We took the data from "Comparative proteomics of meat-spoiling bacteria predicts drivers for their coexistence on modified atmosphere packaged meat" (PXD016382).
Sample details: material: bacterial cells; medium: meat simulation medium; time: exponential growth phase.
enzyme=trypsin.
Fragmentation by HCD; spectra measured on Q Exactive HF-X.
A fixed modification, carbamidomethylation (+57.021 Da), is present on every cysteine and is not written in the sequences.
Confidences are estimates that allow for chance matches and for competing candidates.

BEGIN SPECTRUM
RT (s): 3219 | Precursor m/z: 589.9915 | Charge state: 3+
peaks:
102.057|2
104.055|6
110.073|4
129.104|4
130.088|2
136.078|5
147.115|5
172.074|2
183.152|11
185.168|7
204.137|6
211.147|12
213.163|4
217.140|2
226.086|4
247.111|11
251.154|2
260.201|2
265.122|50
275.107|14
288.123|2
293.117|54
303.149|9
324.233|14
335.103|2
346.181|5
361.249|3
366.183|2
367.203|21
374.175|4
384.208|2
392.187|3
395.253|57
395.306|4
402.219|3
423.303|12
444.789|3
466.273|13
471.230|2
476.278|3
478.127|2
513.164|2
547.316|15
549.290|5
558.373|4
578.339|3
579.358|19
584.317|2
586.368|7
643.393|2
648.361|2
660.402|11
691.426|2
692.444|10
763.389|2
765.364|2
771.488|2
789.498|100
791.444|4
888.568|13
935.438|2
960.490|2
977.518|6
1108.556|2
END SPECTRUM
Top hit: LVLHDINGDMLADTLK
Assignment confidence: probable
Modified residues: none; Molecular formula: C77H130N20O25S; Precursor mass error: +16.4 ppm; Bond coverage: 10 of 15; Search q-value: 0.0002; Measured neutral mass: 1766.953 Da
Ion assignments: [(147.12, "y1"), (260.20, "y2"), (361.25, "y3"), (476.28, "y4"), (547.32, "y5"), (660.40, "y6"), (791.44, "y7"), (213.16, "b2"), (578.34, "b5"), (691.43, "b6"), (977.52, "b9"), (1108.56, "b10"), (129.10, "y1-H2O"), (130.09, "y1-NH3"), (960.49, "b9-NH3"), (185.17, "a2"), (584.32, "precursor-NH3^3+"), (104.06, "imm. M"), (110.07, "imm. H")]
Further peaks fit a co-eluting peptide: EYVPLLVYGK (2+), giving y2 204.14, b2 293.12, y3 367.20, b3 392.19, y4 466.27, y5 579.36, y6 692.44, y7 789.50, y8 888.57